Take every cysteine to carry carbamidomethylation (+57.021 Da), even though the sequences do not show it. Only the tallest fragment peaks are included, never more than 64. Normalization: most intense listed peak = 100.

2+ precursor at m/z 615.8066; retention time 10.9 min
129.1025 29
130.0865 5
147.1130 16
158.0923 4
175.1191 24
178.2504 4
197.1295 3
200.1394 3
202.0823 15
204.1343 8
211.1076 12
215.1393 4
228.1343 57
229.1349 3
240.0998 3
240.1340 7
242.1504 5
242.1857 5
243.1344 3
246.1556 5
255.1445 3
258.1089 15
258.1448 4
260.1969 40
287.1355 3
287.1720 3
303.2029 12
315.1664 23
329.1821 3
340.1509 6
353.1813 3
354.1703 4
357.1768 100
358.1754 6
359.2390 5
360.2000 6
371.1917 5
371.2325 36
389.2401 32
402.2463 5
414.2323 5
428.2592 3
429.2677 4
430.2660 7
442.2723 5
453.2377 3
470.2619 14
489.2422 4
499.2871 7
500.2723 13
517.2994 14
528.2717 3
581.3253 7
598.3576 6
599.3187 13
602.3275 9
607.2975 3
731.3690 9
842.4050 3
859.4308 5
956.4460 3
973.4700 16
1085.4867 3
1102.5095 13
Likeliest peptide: KENQELENAR (0.99)
Molecular formula: C49H83N17O20
Precursor error: -1.1 ppm
Share of listed intensity explained: 32%
Bond coverage: 9 of 9
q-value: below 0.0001
Order not fixed by the main ion series: none
Annotation:
* 175.1191 = y1
* 246.1556 = y2
* 360.2000 = y3
* 489.2422 = y4
* 602.3275 = y5
* 731.3690 = y6
* 859.4308 = y7
* 973.4700 = y8
* 1102.5095 = y9
* 258.1448 = b2
* 158.0923 = y1-17
* 842.4050 = y7-17
* 956.4460 = y8-17
* 1085.4867 = y9-17
* 240.1340 = b2-18
* 607.2975 = precursor-17^2
* 353.1813 = QEL-18 internal
* 357.1768 = LEN internal
* 371.1917 = QEL internal

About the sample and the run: This sample is of Moorella thermoacetica ATCC 39073 origin. Proteins extracted with 1% SDS and 8 M urea, sonicated, trypsin digested, C18 spin column cleanup; EASY-nano-LC 1200 coupled to Orbitrap Fusion Lumos, DDA, label-free. Sample conditions: strain: ATCC 39073. Digestion: trypsin. Recorded with HCD fragmentation (instrument: Orbitrap Fusion Lumos).